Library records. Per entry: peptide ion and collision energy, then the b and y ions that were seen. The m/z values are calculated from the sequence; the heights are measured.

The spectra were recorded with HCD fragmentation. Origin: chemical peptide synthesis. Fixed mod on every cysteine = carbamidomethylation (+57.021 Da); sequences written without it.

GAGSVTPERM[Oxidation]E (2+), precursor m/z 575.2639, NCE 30
129.066 7 b2
148.060 4 y1
186.087 6 b3
273.119 22 b4
295.096 3 y2
339.150 6 y5++
372.188 13 b5
389.674 8 y6++
428.220 2 b9++
451.197 5 y3
473.235 8 b6
580.240 3 y4
677.292 100 y5
778.340 95 y6
877.408 21 y7
964.440 3 y8
1021.462 6 y9

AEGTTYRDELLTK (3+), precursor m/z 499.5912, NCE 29
147.113 9 y1
201.087 15 b2
248.160 11 y2
361.245 2 y3
474.329 2 y4
519.285 5 y8++
569.809 7 y9++
603.371 1 y5
620.333 7 y10++
648.843 100 y11++
713.365 24 y12++

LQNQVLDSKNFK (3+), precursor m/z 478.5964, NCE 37
147.113 33 y1
242.150 65 b2
268.663 3 y4++
294.181 33 y2
312.179 39 y5++
356.193 16 b3
369.693 12 y6++
408.224 77 y3
426.235 28 y7++
475.769 5 y8++
484.251 31 b4
536.319 23 y4
583.320 9 b5
596.820 4 y10++
623.351 80 y5
738.378 97 y6
851.462 100 y7
950.531 45 y8
1078.589 3 y9
1192.632 3 y10

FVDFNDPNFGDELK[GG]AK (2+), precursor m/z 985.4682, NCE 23
147.113 4 y1
218.150 15 y2
247.144 7 b2
362.171 20 b3
460.288 9 y3
509.239 10 b4
573.372 4 y4
616.817 8 y10++
623.282 12 b5
674.331 3 y11++
702.414 6 y5
731.352 5 y12++
738.309 58 b6
804.886 21 y13++
817.441 4 y6
862.400 52 y14++
874.463 22 y7
911.934 5 y15++
912.415 5 b15++
949.405 5 b8
1021.531 13 y8
1096.473 8 b9
1135.574 5 y9
1232.627 100 y10
1268.522 3 b11
1347.654 24 y11
1461.697 16 y12
1510.649 3 b13
1608.765 2 y13
1723.792 4 y14
1752.786 5 b14

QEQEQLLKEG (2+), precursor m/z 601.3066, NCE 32
258.108 52 b2
333.177 100 y3
386.167 24 b3
446.261 25 y4
515.210 13 b4
559.345 20 y5
687.404 12 y6
756.352 11 b6
816.446 19 y7
944.505 16 y8

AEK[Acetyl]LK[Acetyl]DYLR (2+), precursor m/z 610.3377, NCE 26
175.119 15 y1
201.087 18 b2
288.203 9 y2
371.193 72 b3
425.245 2 y6++
451.266 16 y3
484.277 13 b4
510.298 100 y7++
566.293 44 y4
574.819 9 y8++
654.382 8 b5
736.399 80 y5
769.409 4 b6
849.483 80 y6
932.472 3 b7
1019.588 40 y7
1045.556 3 b8

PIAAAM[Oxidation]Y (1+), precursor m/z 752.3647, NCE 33
182.081 2 y1
211.144 49 b2
282.181 100 b3
329.117 44 y2
353.218 85 b4
400.154 21 y3
424.255 54 b5
471.191 7 y4
542.228 12 y5
571.291 10 b6

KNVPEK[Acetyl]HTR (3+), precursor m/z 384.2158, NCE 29
175.119 17 y1
207.116 8 y3++
243.145 2 b2
276.167 22 y2
292.169 15 y4++
342.214 8 b3
356.690 4 y5++
405.217 100 y6++
413.226 29 y3
454.751 9 y7++
568.309 3 b5
583.331 20 y4
712.374 20 y5
809.426 63 y6

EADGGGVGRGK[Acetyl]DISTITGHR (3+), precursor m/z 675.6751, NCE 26
175.119 4 y1
201.087 15 b2
316.114 5 b3
342.693 5 y6++
369.199 8 y3
386.209 5 y7++
470.247 46 y4
500.265 15 y9++
583.331 17 y5
627.807 4 b13++
684.379 34 y6
720.389 71 y13++
769.924 15 y14++
771.411 53 y7
798.434 26 y15++
826.945 22 y16++
855.456 57 y17++
884.495 7 y8
912.969 100 y18++
999.522 14 y9

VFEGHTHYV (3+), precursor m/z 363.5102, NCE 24
118.086 3 y1
247.144 3 b2
281.150 15 y2
328.661 4 y5++
357.172 13 y6++
404.690 2 b7++
418.208 4 y3
421.693 19 y7++
486.222 11 b8++
495.227 100 y8++
519.256 6 y4
656.315 3 y5
713.337 24 y6
808.374 2 b7
842.379 6 y7

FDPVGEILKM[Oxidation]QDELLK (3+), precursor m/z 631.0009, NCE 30
147.113 16 y1
260.197 11 y2
263.103 35 b2
360.155 4 b3
373.281 5 y3
446.726 2 y7++
502.324 8 y4
510.773 5 y8++
567.315 4 y9++
617.350 5 y5
623.857 6 y10++
688.379 5 y11++
716.889 84 y12++
745.409 7 y6
766.424 32 y13++
814.950 100 y14++
872.464 11 y15++
892.444 12 y7
1020.539 7 y8
1133.623 5 y9

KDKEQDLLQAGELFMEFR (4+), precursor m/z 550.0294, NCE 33
175.119 18 y1
226.119 2 y3++
244.129 3 b2
291.639 6 y4++
322.187 40 y2
365.173 12 y5++
366.865 5 b9+++
372.224 1 b3
372.680 1 b6++
390.544 3 b10+++
409.551 1 b11+++
421.715 4 y6++
429.222 11 b7++
451.230 48 y3
485.764 17 b8++
501.267 2 b4
549.793 39 b9++
582.270 100 y4
585.312 11 b10++
613.822 16 b11++
629.325 5 b5
670.837 2 y11++
678.344 45 b12++
727.379 2 y12++
729.339 88 y5
734.886 10 b13++
744.352 4 b6
808.420 1 b14++
842.423 18 y6
857.436 8 b7
970.520 12 b8
1028.487 3 y8
1098.579 4 b9
1226.638 1 b11

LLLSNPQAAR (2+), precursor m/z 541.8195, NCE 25
175.119 5 y1
227.175 90 b2
246.156 4 y2
271.656 3 y5++
317.193 4 y3
328.677 7 y6++
340.259 19 b3
427.292 9 b4
428.735 29 y8++
445.252 3 y4
485.277 9 y9++
541.334 36 b5
542.305 100 y5
656.347 27 y6
743.379 76 y7
856.464 92 y8
969.548 5 y9